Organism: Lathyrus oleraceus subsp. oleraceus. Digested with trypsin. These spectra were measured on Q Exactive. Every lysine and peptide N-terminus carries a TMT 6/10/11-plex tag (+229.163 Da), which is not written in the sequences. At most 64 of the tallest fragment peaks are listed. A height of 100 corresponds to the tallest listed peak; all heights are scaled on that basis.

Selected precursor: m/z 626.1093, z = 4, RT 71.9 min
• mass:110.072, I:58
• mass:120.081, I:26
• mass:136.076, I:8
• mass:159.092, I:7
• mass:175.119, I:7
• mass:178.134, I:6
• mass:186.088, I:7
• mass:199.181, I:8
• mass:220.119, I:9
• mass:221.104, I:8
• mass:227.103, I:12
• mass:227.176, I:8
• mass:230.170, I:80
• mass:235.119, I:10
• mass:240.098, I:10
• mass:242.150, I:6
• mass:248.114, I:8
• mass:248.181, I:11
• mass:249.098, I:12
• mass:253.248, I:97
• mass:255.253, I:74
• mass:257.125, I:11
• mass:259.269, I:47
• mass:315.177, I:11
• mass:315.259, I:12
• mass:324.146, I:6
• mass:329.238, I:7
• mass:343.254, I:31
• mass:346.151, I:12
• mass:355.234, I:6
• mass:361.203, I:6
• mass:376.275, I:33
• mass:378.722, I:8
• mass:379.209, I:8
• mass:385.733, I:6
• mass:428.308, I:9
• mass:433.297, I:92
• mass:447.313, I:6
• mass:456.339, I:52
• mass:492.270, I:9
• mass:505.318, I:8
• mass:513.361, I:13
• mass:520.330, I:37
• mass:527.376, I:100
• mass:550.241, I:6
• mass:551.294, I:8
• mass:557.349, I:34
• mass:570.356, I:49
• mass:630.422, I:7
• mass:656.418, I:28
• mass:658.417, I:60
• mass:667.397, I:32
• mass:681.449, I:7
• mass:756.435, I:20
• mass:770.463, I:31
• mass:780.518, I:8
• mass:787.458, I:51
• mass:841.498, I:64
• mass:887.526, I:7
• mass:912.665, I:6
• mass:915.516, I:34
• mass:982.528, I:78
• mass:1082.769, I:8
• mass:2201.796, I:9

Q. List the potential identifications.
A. LLAMEQLLIQHPEWHGK 99%

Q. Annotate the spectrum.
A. 110.072: imm H, 159.092: imm W, 199.181: int LL-CO, 227.103: int PE, 227.176: int LL, 230.170: whole tag, 235.119: int HP, 242.150: int QL, 315.259: a1, 324.146: int WH, 343.254: b1, 355.234: int QLL, 376.275: y1, 378.722: y4++, 379.209: int IQH, 433.297: y2, 456.339: b2, 527.376: b3, 550.241: int HPEW, 551.294: y7-H2O++, 570.356: y3, 630.422: a4, 658.417: b4, 756.435: y4, 787.458: b5, 887.526: a6, 915.516: b6, 982.528: y6